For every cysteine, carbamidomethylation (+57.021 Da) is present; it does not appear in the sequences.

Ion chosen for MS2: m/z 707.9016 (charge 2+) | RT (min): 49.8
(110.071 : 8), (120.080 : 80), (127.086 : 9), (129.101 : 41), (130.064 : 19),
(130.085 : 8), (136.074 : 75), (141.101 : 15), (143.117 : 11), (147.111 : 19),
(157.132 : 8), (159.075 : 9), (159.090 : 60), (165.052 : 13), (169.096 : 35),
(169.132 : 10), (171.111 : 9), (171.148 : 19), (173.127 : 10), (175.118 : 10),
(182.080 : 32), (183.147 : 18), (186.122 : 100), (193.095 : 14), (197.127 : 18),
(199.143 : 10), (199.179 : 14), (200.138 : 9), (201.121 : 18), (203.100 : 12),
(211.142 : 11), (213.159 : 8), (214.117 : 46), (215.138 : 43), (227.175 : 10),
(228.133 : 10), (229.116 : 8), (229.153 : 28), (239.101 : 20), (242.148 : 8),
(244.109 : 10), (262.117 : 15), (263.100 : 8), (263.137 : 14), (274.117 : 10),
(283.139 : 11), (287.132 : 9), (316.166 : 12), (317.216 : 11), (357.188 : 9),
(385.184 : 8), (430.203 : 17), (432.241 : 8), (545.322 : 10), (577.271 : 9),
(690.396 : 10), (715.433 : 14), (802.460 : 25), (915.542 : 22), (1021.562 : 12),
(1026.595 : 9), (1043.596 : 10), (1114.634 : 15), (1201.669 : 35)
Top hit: NVSAQLSGLLDGLK, 0.99
Modifications: none | Formula: C61H107N17O21 | Matched intensity: 31% | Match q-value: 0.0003 | Observed mass: 1413.789 Da
Annotation:
129.101 → y1-H2O
130.085 → y1-NH3
147.111 → y1
186.122 → a2
214.117 → b2
283.139 → b3-H2O
287.132 → int SAQ
317.216 → y3
432.241 → y4
545.322 → y5
715.433 → y7
802.460 → y8
915.542 → y9
1043.596 → y10
1114.634 → y11
1201.669 → y12

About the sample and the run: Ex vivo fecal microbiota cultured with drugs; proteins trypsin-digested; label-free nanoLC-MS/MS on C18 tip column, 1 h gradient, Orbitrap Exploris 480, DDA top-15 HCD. enzyme=trypsin. Instrument and fragmentation method: Orbitrap Exploris 480, HCD.